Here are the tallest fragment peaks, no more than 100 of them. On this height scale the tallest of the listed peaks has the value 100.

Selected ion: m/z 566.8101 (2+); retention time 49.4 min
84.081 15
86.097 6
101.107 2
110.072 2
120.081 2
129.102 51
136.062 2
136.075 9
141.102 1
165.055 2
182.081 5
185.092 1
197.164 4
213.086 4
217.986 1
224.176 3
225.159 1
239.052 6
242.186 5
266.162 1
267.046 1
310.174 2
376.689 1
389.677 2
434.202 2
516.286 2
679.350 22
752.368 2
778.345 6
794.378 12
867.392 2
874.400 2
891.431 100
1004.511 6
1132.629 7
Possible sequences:
* KLPDYNNRL (secure)
PTMs: none
Formula: C50H81N15O15
Calculated monoisotopic mass: 1131.6037 Da
Precursor mass error: +1.8 ppm
Cleavages seen: 5 of 8
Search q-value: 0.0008
Protein: WD and tetratricopeptide repeats protein 1 (WDTC1, Q8N5D0)
Location: 258-266
Measured neutral mass: 1131.606 Da
Stretches of unproven order: N6-L9
Interpreted peaks: y7 891.431 | y5 679.350 | imm(K-NH3) 84.081 | y6 794.378 | imm(Y) 136.075 | imm(L/I) 86.097 | y8 1004.511 | b2 242.186 | internal PD 213.086 | b2-H2O 224.176 | y7-NH3 874.400 | y4 516.286 | a1 101.107 | internal PD-CO 185.092 | b2-NH3 225.159

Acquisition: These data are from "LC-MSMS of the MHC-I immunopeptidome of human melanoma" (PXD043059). Sample source (organism): Homo sapiens. Sample preparation did not include digestion with a protease. Mass spectrometer used: orbitrap.